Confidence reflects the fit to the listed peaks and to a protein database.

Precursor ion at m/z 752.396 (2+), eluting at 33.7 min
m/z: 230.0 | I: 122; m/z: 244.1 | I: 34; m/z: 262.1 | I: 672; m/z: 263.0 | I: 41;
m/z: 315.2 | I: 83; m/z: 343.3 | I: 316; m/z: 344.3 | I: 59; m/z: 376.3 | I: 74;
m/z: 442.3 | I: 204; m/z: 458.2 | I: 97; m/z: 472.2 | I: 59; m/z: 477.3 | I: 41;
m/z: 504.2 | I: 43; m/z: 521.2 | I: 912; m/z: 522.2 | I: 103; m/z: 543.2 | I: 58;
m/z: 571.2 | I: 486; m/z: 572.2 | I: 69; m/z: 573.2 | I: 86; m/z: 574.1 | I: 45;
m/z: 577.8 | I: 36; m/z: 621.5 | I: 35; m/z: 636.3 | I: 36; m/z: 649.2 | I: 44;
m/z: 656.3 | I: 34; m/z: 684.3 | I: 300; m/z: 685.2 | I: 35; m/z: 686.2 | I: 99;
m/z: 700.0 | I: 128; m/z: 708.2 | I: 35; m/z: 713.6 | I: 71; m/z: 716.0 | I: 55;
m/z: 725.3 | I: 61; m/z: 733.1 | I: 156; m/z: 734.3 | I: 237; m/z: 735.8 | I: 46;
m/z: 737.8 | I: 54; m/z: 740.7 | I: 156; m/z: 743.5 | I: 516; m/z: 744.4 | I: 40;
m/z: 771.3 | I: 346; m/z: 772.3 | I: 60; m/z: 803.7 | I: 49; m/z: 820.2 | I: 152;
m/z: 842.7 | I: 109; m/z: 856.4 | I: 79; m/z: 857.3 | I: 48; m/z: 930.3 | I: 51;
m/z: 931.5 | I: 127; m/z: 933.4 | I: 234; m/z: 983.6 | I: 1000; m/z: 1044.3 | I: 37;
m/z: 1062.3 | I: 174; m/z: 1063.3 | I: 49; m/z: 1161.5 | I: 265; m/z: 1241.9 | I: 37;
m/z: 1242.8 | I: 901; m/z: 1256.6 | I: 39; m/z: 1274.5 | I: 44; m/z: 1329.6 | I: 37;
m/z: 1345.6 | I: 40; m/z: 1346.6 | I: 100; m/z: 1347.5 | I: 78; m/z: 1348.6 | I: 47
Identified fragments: 244.1: y2-H2O; 262.1: y2; 315.2: a1; 343.3: b1; 442.3: b2; 458.2: y9-H2O++; 504.2: y5-NH3; 521.2: y5; 522.2: y5 13C; 543.2: a3; 571.2: b3; 572.2: b3 13C; 636.3: y6; 656.3: a4; 684.3: b4; 685.2: b4 13C; 733.1: y7; 743.5: prec-H2O++; 771.3: b5; 772.3: b5 13C; 820.2: y8; 933.4: y9; 983.6: b7; 1044.3: y10-H2O; 1062.3: y10; 1063.3: y10 13C; 1161.5: y11; 1242.8: b10; 1329.6: b11
What it could be:
  [+229.1629]-LVELSPDGSDSR (near certain)
Elemental formula: C60[13C]4H107N16[15N]O24
Theoretical neutral mass: 1502.7779 Da
Share of listed intensity explained: 75%
Order not shown by the fragments: G8-D10

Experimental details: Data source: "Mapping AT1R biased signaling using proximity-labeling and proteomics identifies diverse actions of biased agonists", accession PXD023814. Sampled organism(s): Homo sapiens. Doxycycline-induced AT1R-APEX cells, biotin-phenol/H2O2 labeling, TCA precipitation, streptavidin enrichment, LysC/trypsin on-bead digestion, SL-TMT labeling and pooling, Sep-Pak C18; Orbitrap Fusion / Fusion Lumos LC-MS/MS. Sample details: material: cells (streptavidin-enriched proximity-labeled proteins); genotype: doxycycline-inducible AT1R-APEX overexpression; extract: biotin-streptavidin enrichment; method: TMT multiplexed labeling, Orbitrap. Digestion: trypsin. Fragmentation was done with CID. Fragment tolerance: 0.5 m/z.